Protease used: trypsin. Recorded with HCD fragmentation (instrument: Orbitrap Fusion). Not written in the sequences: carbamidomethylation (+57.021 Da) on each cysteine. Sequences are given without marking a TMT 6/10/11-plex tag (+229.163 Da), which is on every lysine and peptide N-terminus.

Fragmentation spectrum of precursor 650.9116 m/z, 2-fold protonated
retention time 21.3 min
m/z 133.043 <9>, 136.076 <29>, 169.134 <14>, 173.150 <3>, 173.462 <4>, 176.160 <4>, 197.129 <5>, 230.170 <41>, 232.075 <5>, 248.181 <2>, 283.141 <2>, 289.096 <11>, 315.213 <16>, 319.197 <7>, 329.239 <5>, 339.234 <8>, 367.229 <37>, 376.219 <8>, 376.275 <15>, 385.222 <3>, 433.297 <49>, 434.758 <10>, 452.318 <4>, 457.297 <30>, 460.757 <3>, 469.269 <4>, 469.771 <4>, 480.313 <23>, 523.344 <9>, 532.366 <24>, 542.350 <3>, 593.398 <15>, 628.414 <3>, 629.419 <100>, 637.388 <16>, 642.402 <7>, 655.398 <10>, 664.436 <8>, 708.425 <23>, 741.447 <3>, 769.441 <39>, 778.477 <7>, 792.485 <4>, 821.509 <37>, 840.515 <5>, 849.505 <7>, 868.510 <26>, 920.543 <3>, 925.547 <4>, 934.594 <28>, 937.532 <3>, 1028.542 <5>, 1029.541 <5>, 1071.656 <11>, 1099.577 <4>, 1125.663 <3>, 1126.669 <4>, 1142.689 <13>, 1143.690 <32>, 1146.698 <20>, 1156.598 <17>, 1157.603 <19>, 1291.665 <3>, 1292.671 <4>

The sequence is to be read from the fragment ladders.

Precursor m/z 650.9116 at 2+ works out to 1299.809 Da neutral mass.

y ions, from the C-terminus, starting at water plus a proton (19.018):
y1 376.275: +357.257 = K(+229.16)
y2 523.344: +147.069 = F
y3 637.388: +114.044 = N
y4 708.425: +71.037 = A
y5 821.509: +113.084 = L/I
y6 934.594: +113.085 = L/I
The last y ion falls 366.22 short of MH+, which corresponds to H with the terminal +229.16

b series, N-terminal residue first, counted from a proton (1.007):
b1 367.229: +366.222 = H with the terminal +229.16
b2 480.313: +113.084 = L/I
b3 593.398: +113.085 = L/I
b4 664.436: +71.038 = A
b5 778.477: +114.041 = N
b6 925.547: +147.070 = F
Difference between MH+ less water and the last b ion: 357.26 = K(+229.16)

Match: HILANFK, calculated mass 1299.807 Da. Telling L from I takes more than these masses.

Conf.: almost certain
Peak identities: 376.275 -> y1, 523.344 -> y2, 637.388 -> y3, 708.425 -> y4, 821.509 -> y5, 934.594 -> y6, 367.229 -> b1, 480.313 -> b2, 593.398 -> b3, 664.436 -> b4, 778.477 -> b5, 925.547 -> b6, 339.234 -> a1, 452.318 -> a2, 642.402 -> precursor-NH3++, 230.170 -> whole tag
Likely interfering peptide: VQPTNVCAGYPVGK/3 at m/z 650.03, with 433.297 -> y2, 457.297 -> b2, 532.366 -> y3, 629.419 -> y4, 655.398 -> b4, 769.441 -> b5, 792.485 -> y5, 849.505 -> y6, 868.510 -> b6, 920.543 -> y7, 1028.542 -> b7, 1099.577 -> b8, 1156.598 -> b9